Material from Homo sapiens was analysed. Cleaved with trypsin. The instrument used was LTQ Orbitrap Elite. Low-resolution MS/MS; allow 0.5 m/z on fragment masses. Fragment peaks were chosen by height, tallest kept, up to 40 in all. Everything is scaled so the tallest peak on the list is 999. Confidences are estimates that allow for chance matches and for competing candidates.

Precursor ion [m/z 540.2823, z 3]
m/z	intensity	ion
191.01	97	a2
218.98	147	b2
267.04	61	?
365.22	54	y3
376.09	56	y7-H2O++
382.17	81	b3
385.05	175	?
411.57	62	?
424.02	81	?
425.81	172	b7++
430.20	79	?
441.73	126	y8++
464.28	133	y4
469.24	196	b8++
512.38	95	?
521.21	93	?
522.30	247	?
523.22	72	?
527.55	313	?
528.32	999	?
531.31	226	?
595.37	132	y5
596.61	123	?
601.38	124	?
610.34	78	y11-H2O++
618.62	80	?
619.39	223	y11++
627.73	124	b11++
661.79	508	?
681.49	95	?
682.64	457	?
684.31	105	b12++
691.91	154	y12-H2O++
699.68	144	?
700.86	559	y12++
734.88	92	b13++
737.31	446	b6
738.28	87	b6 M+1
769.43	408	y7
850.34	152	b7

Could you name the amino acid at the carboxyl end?
Residue: lysine (K).

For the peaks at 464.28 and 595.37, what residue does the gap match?
Between the peaks lies a gap of 131.09, matching methionine (M), for which the residue mass is 131.04.

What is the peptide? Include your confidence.
AFYPEEISSMVLTK[Label:2H(4)]
Certainty: firm, 99%

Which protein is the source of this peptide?
Heat shock 70 kDa protein 1-like (HSPA1L, P34931), residues 115 to 128; the same sequence is also encoded elsewhere (other genes: 1).